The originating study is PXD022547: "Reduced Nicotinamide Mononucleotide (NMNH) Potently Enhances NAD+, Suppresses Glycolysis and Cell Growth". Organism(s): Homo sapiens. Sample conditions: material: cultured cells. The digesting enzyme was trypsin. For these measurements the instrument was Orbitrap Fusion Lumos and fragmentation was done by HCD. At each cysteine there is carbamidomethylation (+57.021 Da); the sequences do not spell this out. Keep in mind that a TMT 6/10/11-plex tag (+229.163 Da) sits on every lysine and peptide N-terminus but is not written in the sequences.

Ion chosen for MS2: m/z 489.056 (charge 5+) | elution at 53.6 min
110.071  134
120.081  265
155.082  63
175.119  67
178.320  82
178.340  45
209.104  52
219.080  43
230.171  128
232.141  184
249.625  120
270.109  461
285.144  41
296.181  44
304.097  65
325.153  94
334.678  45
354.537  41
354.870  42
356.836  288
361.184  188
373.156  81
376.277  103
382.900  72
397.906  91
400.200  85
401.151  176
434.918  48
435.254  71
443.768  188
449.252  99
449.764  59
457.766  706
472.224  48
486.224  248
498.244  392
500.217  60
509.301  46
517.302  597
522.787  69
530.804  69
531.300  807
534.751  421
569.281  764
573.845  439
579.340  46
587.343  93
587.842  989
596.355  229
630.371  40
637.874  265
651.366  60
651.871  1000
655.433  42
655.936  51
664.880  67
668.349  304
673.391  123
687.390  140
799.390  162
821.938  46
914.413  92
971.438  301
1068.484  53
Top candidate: FFRPHFLQAPGDMVAHEGR
Conf.: high, 99%
Other possibilities: none found
Elemental formula: C109[13C]4H166N31[15N]O27S; Neutral mass: 2440.244 Da
What each peak is: 175.119 is y_1, 232.141 is y_2, 361.184 is y_3, 498.244 is y_4, 249.625 is y_4(2+), 569.281 is y_5, 285.144 is y_5(2+), 668.349 is y_6, 334.678 is y_6(2+), 799.390 is y_7, 400.200 is y_7(2+), 914.413 is y_8, 971.438 is y_9, 486.224 is y_9(2+), 1068.484 is y_10, 534.751 is y_10(2+), 356.836 is y_10(3+), 457.766 is b_5(2+), 531.300 is b_6(2+), 354.537 is b_6(3+), 587.842 is b_7(2+), 651.871 is b_8(2+), 434.918 is b_8(3+), 687.390 is b_9(2+), 821.938 is b_12(2+), 449.252 is b_5-NH3(2+), 522.787 is b_6-NH3(2+), 155.082 is int. PG, 209.104 is int. AH, 270.109 is int. PGD, 304.097 is int. GDM, 401.151 is int. PGDM, 500.217 is int. PGDMV, 110.071 is immonium H, 120.081 is immonium F, 230.171 is tag ion, 354.870 is b_6(3+)+i, 435.254 is b_8(3+)+i